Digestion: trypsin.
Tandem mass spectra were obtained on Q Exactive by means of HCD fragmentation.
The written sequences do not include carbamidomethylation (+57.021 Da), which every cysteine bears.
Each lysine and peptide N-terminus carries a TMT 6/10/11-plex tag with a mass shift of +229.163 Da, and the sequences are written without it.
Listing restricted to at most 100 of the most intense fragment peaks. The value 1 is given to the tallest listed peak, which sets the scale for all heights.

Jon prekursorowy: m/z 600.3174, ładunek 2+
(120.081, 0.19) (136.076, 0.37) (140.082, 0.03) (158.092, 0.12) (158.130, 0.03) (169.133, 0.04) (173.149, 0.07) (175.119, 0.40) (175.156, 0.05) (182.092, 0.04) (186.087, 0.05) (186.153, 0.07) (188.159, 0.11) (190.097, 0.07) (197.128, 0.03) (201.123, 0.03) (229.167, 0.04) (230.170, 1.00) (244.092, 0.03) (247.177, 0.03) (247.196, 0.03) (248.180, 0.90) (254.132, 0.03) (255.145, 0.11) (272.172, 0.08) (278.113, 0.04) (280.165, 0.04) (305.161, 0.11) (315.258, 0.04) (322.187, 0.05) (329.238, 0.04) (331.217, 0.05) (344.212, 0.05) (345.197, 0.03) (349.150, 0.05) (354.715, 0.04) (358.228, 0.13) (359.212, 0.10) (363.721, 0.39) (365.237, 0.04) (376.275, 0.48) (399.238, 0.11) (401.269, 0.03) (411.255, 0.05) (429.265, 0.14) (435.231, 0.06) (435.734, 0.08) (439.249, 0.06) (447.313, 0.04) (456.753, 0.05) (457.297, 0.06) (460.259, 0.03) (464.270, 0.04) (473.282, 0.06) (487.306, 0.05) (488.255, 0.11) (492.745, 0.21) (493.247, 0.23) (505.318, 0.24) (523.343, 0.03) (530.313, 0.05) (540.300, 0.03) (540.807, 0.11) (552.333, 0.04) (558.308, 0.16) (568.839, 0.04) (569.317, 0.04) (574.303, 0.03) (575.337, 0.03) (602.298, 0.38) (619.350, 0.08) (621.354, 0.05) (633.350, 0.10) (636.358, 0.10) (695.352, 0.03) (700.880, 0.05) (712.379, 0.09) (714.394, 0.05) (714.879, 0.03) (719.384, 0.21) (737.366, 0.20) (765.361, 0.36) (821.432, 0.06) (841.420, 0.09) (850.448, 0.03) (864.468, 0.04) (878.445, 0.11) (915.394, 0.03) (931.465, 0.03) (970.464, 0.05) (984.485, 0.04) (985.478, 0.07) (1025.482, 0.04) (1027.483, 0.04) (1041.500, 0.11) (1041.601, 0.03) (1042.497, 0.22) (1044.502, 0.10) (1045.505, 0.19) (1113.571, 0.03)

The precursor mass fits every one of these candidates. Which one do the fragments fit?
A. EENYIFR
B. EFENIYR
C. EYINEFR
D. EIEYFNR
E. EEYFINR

(A)

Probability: 99%
Interpreted peaks:
m/z 230.170: tag ion
m/z 175.119: y1+
m/z 602.298: b3+
m/z 136.076: imm Y
m/z 765.361: b4+
m/z 737.366: a4+
m/z 120.081: imm F
m/z 158.092: y1-NH3+
m/z 305.161: y2-NH3+
m/z 878.445: b5+
m/z 488.255: b2+
m/z 359.212: b1+
m/z 841.420: y6+
m/z 712.379: y5+
m/z 331.217: a1+
m/z 322.187: y2+
m/z 574.303: a3+
m/z 695.352: y5-NH3+
m/z 850.448: a5+
m/z 460.259: a2+